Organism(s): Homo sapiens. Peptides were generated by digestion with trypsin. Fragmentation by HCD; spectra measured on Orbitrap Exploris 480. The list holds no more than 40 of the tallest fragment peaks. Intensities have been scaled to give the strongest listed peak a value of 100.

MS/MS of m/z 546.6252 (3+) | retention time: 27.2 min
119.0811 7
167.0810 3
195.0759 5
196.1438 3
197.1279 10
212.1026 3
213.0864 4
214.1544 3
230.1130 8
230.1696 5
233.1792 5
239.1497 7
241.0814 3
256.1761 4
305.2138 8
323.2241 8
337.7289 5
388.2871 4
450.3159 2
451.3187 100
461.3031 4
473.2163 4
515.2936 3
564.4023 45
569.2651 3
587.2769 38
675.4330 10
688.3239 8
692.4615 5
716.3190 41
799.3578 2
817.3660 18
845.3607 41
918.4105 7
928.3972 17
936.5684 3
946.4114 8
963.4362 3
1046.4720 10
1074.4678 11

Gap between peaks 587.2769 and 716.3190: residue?
The gap comes to 129.0421. The residue that fits is glutamate (E), residue mass 129.0426.

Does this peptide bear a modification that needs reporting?
Yes, it is modified: a TMTpro tag on K11.

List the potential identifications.
1) VRESDEETQIK(+304.21) - 99%

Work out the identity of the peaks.
ion	m/z
TQ-H2O internal	212.10
TQ internal	230.11
b2-NH3	239.15
b2	256.18
tag ion	305.21
y1	451.32
y2	564.40
b5-H2O	569.27
b5	587.28
y3-NH3	675.43
a6	688.32
y3	692.46
b6	716.32
a7	817.37
b7	845.36
a8	918.41
b8-H2O	928.40
b8	946.41
a9	1046.47
b9	1074.47

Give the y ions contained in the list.
y1, y2 and y3.

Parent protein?
Apolipoprotein B-100 (APOB, P04114), residues 4045 to 4055.

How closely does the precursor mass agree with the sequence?
A theoretical m/z of 546.6270 puts the error at -3.4 ppm.